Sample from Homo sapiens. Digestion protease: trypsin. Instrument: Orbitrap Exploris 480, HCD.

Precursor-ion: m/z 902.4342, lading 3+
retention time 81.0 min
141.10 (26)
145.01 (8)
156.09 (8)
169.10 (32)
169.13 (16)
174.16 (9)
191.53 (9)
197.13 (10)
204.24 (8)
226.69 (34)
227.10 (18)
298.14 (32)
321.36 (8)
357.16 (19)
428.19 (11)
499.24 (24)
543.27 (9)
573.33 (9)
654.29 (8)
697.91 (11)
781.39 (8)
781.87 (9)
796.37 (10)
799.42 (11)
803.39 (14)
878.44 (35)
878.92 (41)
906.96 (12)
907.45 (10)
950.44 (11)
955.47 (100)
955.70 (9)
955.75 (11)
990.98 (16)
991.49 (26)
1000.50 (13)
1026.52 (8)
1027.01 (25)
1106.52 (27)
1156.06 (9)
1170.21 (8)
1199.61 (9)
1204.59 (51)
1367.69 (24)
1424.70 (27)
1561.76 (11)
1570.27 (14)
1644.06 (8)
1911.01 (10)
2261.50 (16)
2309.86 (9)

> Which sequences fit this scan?
* APEPVC(cam)AAPGPPHGPAGAASNFYSAVGR (confidence 99%)

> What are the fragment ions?
* 799.42 = y7
* 1000.50 = y9
* 1367.69 = y14
* 1424.70 = y15
* 1561.76 = y16
* 781.39 = y16++
* 878.44 = y18++
* 906.96 = y19++
* 955.47 = y20++
* 990.98 = y21++
* 1026.52 = y22++
* 1106.52 = y23++
* 1156.06 = y24++
* 1204.59 = y25++
* 803.39 = y25+++
* 169.10 = b2
* 298.14 = b3
* 654.29 = b6
* 796.37 = b8
* 950.44 = b10
* 141.10 = a2
* 169.13 = internal-PV-CO
* 197.13 = internal-PV
* 227.10 = internal-PE
* 357.16 = internal-PVC(cam)
* 499.24 = internal-PVC(cam)AA
* 991.49 = y21++ isotope